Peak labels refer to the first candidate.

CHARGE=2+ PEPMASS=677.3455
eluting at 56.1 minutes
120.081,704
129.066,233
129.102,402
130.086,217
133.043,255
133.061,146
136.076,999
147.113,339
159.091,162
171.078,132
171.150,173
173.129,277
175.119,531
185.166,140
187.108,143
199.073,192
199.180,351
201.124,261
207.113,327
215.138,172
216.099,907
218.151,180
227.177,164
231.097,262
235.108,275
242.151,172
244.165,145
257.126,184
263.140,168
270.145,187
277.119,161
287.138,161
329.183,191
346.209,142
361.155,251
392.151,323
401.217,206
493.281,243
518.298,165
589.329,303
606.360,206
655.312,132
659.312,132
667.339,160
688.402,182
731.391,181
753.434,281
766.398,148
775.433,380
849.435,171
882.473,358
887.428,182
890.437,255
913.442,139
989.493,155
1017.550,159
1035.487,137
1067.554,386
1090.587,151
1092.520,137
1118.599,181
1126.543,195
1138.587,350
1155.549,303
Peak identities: y1 +K 147.113; y2 +A 218.151; y3 +Q 346.209; y4 +F 493.281; y5 +L 606.360; y6 +F 753.434; y7 +E 882.473; y9 +GQ 1067.554; y10 +A 1138.587; b2 +TN 216.099; b3 +A 287.138; y1-H2O 129.102; y1-NH3 130.086; y2-NH3 201.124; y3-NH3 329.183; y5-NH3 589.329; b2-NH3 199.073; int(AGQ) 257.126; Imm-F 120.081
Leading candidate: TNAGQEFLFQAK
P(correct): 0.99
Alternatives: nothing close
PTMs: none | Matched intensity: 38% | Backbone bonds with an ion: 9 of 11 | Precursor neutral mass: 1352.676 Da | Order not fixed by the main ion series: T1-N2, G4-Q5

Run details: Enzyme used for proteolysis: trypsin. Measurements were performed with Orbitrap Fusion Lumos as the instrument.